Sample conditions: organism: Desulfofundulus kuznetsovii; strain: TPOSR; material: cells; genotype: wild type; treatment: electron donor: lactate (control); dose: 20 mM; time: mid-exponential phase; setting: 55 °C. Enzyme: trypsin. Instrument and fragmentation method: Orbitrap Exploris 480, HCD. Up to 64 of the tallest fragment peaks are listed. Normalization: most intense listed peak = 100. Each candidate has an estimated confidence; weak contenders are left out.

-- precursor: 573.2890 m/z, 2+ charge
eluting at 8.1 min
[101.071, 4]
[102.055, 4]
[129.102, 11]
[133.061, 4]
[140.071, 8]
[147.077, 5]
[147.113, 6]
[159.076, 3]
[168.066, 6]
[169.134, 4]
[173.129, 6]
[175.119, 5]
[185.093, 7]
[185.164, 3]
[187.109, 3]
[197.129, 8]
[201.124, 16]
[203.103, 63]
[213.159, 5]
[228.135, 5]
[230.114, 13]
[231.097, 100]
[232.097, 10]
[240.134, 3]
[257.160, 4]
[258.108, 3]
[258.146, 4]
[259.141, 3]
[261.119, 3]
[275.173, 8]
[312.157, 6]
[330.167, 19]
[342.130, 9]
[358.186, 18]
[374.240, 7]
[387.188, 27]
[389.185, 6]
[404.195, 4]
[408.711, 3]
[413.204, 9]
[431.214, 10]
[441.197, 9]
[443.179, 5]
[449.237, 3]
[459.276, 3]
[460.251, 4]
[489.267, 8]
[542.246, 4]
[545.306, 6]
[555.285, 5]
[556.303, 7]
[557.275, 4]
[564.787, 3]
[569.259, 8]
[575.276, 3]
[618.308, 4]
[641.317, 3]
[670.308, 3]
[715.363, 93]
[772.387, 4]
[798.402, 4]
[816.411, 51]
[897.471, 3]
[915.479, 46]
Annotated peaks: 147.113 is y1 +K | 275.173 is y2 +Q | 374.240 is y3 +V | 489.267 is y4 +D | 618.308 is y5 +E | 715.363 is y6 +P | 358.186 is y6²⁺ | 816.411 is y7 +T | 408.711 is y7²⁺ | 915.479 is y8 +V | 231.097 is b2 +TE | 330.167 is b3 +V | 431.214 is b4 +T | 129.102 is y1-H2O | 257.160 is y2-H2O | 258.146 is y2-NH3 | 798.402 is y7-H2O | 897.471 is y8-H2O | 449.237 is y8-H2O²⁺ | 312.157 is b3-H2O | 413.204 is b4-H2O | 203.103 is a2 | 173.129 is internal VT-CO | 201.124 is internal VT | 228.135 is internal VQ | 342.130 is internal PED | 441.197 is internal PEDV | 443.179 is internal TPED | 569.259 is internal PEDVQ | 101.071 is imm. Q | 102.055 is imm. E
Putative peptide: TEVTPEDVQK - 0.99
Chemical formula: C48H80N12O20
Monoisotopic mass: 1144.5612 Da
Precursor error: +2.0 ppm
Intensity explained: 75%
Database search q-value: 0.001
Termini: one end was not made by the enzyme